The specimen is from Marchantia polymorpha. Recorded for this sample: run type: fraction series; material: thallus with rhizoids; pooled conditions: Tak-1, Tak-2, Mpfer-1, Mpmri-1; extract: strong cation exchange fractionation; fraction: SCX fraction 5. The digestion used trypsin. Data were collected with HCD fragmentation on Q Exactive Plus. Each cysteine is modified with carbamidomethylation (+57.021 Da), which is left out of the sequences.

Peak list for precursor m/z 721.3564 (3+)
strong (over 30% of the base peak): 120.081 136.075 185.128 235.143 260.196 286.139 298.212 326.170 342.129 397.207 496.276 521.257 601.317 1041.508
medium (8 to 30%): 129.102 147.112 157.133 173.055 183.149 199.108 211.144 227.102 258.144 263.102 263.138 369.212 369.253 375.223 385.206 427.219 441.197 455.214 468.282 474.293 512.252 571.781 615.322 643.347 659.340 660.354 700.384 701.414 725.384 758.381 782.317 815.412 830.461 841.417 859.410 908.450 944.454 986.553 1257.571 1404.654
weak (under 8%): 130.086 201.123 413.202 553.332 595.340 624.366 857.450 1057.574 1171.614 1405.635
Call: VYPLDAVFDTPEDVPEDIK - very high
Modifications: none; Theoretical neutral mass: 2161.0467 Da; Error: +0.3 ppm; Explained intensity: 69%; Bonds covered: 13 of 18; Precursor neutral mass: 2161.047 Da
Peaks accounted for:
m/z 120.08: immonium F
m/z 129.10: y(1)-H2O
m/z 130.09: y(1)-NH3
m/z 136.08: immonium Y
m/z 147.11: y(1)
m/z 183.15: internal-PL-CO
m/z 199.11: internal-TP
m/z 211.14: internal-PL
m/z 227.10: internal-PE
m/z 235.14: a(2)
m/z 260.20: y(2)
m/z 263.10: internal-FD
m/z 263.14: b(2)
m/z 286.14: internal-DAV
m/z 326.17: internal-PLD
m/z 342.13: internal-PED
m/z 375.22: y(3)
m/z 397.21: internal-PLDA
m/z 441.20: internal-PEDV
m/z 455.21: internal-PEDI
m/z 496.28: internal-PLDAV
m/z 512.25: y(9)-H2O++
m/z 521.26: y(9)++
m/z 571.78: y(10)++
m/z 601.32: y(5)
m/z 643.35: internal-PLDAVF
m/z 659.34: b(6)
m/z 700.38: y(6)
m/z 815.41: y(7)
m/z 944.45: y(8)
m/z 1041.51: y(9)
m/z 1257.57: y(11)
m/z 1404.65: y(12)
Further peaks fit a co-eluting peptide: ALLAPASLIAANAGVEGAVVVEK [z=3] - b(2) 185.13, b(3) 298.21, y(4) 474.29, b(7) 624.37, y(7) 701.41, y(8) 830.46, y(10) 986.55